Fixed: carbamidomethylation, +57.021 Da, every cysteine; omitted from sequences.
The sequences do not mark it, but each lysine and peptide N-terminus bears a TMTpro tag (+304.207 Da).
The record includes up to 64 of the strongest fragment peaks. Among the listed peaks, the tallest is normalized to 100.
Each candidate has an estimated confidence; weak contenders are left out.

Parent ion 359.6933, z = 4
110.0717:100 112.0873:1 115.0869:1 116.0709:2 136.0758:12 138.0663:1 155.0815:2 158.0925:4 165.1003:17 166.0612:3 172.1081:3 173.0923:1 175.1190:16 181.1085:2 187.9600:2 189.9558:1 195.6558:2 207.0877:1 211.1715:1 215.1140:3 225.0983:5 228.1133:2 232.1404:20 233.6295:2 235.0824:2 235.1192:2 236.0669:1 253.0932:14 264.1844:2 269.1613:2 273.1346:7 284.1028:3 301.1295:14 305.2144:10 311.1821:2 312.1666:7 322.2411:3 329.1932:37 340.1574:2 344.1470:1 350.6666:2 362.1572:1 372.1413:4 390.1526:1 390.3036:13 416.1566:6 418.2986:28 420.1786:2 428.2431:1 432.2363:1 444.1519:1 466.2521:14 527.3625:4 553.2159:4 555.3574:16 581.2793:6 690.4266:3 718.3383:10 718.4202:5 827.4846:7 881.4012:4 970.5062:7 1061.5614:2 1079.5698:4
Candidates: {"IHYHDHPGR": "secure, 99%"}
PTMs: only the fixed ones
Calculated mass: 1434.7441 Da
Precursor mass error: -0.0 ppm
Explained intensity: 87%
Backbone bonds with an ion: 8 of 8
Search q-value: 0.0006
Protein match: Hemopexin (HPX, A0A9F5J9N0)
Residues: 37-45
Measured neutral mass: 1434.744 Da
Order taken from the database: none
Annotated peaks: 110.07 (imm. H) | 112.09 (imm. R-NH3) | 136.08 (imm. Y) | 155.08 (internal PG) | 158.09 (y1-NH3) | 165.10 (y3 2+) | 175.12 (y1) | 215.11 (y2-NH3) | 225.10 (internal HD-CO) | 232.14 (y2) | 233.63 (y4 2+) | 235.12 (internal HP) | 253.09 (internal HD) | 273.13 (internal HY-CO) | 301.13 (internal HY) | 305.21 (tag ion) | 311.18 (y3-H2O) | 312.17 (y3-NH3) | 329.19 (y3) | 340.16 (y8 3+) | 350.67 (y6-H2O 2+) | 390.15 (internal HDH) | 390.30 (a1) | 416.16 (internal YHD) | 418.30 (b1) | 428.24 (b4 2+) | 466.25 (y4) | 527.36 (a2) | 553.22 (internal HYHD) | 555.36 (b2) | 581.28 (y5) | 690.43 (a3) | 718.34 (y6) | 718.42 (b3) | 881.40 (y7) | 970.51 (b5)

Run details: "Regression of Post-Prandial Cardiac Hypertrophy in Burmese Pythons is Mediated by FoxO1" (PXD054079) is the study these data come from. Organism(s): Python bivittatus. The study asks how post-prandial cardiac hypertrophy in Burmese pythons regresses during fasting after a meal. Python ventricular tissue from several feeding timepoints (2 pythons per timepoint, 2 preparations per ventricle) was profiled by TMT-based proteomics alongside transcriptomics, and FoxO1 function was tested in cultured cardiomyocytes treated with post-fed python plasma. Sample details: material: heart ventricle tissue; mixed: pooled feeding timepoints (TMT multiplex). Protein cleavage by trypsin. MS used: Q Exactive HF-X. The peak lists were processed by MaxQuant, which moves fragments of known charge to their 1+ m/z.